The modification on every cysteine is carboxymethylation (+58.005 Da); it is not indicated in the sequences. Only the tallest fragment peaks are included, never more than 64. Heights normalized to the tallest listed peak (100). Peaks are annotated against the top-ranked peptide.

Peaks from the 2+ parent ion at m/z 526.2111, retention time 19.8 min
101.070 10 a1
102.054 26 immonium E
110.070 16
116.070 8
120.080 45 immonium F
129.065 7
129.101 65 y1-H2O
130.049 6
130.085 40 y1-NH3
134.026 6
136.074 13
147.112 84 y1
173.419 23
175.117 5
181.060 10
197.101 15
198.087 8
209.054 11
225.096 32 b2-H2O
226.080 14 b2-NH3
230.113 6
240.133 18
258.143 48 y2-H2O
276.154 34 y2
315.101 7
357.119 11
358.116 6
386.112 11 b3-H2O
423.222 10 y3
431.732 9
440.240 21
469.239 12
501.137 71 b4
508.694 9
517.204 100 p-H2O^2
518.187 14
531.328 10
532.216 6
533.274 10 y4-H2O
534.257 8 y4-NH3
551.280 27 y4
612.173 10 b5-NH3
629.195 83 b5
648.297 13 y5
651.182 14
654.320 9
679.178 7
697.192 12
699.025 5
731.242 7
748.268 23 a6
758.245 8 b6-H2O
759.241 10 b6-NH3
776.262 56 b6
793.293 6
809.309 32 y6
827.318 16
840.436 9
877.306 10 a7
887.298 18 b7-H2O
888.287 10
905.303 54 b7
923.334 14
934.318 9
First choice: QNCD(-18.01)QFEK
Assignment confidence: 90%
Formula: C43H62N12O17S; Precursor mass error: -0.0 ppm; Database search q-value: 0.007; Protein match: Albumin (ALB, P02769); Order not fixed by the main ion series: Q1-N2

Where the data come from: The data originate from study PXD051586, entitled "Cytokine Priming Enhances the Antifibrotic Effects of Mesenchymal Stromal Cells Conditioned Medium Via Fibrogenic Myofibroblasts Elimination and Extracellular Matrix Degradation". The sample analysed here came from Homo sapiens. Protein digestion was performed with trypsin. MS instrument: Orbitrap Fusion.